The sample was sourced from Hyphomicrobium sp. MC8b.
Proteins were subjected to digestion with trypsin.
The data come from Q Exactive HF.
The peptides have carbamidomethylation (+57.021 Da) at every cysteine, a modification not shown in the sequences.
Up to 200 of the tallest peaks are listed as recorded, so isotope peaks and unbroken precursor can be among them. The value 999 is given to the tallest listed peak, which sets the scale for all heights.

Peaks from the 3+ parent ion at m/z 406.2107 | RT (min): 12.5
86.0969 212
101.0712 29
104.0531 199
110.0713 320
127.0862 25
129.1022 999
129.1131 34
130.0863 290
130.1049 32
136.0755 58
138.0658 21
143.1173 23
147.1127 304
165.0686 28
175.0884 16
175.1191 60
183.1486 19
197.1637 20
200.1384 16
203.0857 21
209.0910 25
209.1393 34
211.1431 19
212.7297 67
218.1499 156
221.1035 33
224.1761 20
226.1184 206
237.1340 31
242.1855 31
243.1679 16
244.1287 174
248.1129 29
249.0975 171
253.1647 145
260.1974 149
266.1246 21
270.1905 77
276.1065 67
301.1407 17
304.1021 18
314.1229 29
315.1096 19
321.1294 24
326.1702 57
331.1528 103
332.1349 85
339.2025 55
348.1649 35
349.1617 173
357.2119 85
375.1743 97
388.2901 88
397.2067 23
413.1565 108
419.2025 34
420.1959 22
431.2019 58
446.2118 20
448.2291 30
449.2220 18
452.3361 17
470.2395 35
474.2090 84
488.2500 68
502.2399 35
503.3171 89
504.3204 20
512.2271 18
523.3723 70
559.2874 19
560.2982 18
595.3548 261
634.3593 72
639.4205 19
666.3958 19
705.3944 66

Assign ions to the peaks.
y(1)	147.1127
y(2)	260.1974
y(3)	388.2901
y(4)	503.3171
y(5)	634.3593
y(6)	705.3944
b(3)	413.1565
b(4)	512.2271
y(1)-H2O	129.1022
y(1)-NH3	130.0863
y(2)-H2O	242.1855
y(2)-NH3	243.1679
b(3)-CH4SO	349.1617
b(4)-CH4SO	448.2291
internal DKL	357.2119
internal MDKL	488.2500
Imm-L/I	86.0969
Imm-Q	101.0712
Imm-M	104.0531
Imm-H	110.0713
y(1)-H2O M+1	130.1049
y(4) M+1	504.3204

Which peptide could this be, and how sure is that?
1) M(+15.99)QHVAMDKLK, probability 0.99